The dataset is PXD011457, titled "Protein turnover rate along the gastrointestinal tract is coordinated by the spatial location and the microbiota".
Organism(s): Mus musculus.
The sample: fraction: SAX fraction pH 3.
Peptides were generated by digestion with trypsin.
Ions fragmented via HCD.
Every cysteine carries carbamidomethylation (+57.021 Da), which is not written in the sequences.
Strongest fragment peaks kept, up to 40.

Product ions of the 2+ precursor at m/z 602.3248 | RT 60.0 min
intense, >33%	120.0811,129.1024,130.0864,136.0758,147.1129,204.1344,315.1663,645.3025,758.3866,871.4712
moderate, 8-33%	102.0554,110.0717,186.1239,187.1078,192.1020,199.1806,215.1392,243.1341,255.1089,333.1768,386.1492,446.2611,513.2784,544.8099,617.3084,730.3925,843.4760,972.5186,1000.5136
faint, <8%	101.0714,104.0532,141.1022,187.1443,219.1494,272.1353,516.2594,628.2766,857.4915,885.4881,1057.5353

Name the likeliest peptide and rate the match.
#1 DRMLEILEGK (99%)

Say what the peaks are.
102.0554 -> immonium E, 104.0532 -> immonium M, 129.1024 -> y1-18, 130.0864 -> y1-17, 147.1129 -> y1, 186.1239 -> y2-18, 187.1078 -> y2-17, 204.1344 -> y2, 215.1392 -> internal-LE-28, 243.1341 -> internal-LE, 255.1089 -> b2-17, 272.1353 -> b2, 315.1663 -> y3-18, 333.1768 -> y3, 386.1492 -> b3-17, 446.2611 -> y4, 516.2594 -> b4, 544.8099 -> y9^2+, 617.3084 -> a5, 628.2766 -> b5-17, 645.3025 -> b5, 730.3925 -> a6, 758.3866 -> b6, 843.4760 -> a7, 871.4712 -> b7, 972.5186 -> a8, 1000.5136 -> b8, 1057.5353 -> b9

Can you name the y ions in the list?
y1, y2, y3, y4 and y9.

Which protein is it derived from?
Eukaryotic translation initiation factor 4 gamma 2 (Eif4g2, Q62448), residues 712 to 721.

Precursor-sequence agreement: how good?
Theoretical m/z 602.3237; mass error +1.8 ppm.